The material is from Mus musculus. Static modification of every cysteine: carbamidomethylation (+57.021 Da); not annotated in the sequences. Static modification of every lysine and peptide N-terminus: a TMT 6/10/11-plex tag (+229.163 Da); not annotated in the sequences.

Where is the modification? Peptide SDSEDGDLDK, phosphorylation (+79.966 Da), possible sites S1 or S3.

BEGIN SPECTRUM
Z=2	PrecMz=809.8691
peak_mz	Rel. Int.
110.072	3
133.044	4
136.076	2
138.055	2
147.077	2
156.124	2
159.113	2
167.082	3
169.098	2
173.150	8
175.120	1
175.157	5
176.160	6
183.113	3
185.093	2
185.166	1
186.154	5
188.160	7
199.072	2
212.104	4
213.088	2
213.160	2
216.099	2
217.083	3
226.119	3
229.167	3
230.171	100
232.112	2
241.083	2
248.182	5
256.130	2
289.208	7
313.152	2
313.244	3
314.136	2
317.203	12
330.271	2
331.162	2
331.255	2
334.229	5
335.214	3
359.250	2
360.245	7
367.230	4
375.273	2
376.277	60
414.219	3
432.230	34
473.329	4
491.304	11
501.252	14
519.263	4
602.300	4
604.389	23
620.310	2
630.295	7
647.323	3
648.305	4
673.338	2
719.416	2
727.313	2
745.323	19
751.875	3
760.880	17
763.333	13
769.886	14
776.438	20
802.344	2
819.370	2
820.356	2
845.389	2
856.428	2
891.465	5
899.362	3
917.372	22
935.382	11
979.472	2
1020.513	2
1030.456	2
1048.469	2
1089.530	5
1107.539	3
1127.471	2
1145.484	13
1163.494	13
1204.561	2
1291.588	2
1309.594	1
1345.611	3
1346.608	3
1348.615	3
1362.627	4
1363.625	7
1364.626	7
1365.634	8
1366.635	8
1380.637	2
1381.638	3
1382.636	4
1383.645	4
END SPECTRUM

S3, not S1, is consistent with b1 at 317.203 and b2 at 432.230. Modified at S3: SDS[Phospho]EDGDLDK.

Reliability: 99%
Fragment matches: 230.171 (whole tag) | 289.208 (a1) | 317.203 (b1) | 359.250 (y1-NH3) | 376.277 (y1) | 414.219 (b2-H2O) | 432.230 (b2) | 491.304 (y2) | 501.252 (b3-H3PO4) | 604.389 (y3) | 630.295 (b4-H3PO4) | 719.416 (y4) | 745.323 (b5-H3PO4) | 760.880 (parent-H3PO4^2) | 776.438 (y5) | 802.344 (b6-H3PO4) | 891.465 (y6) | 917.372 (b7-H3PO4) | 1020.513 (y7) | 1030.456 (b8-H3PO4) | 1089.530 (y8-H3PO4) | 1145.484 (b9-H3PO4) | 1204.561 (y9-H3PO4)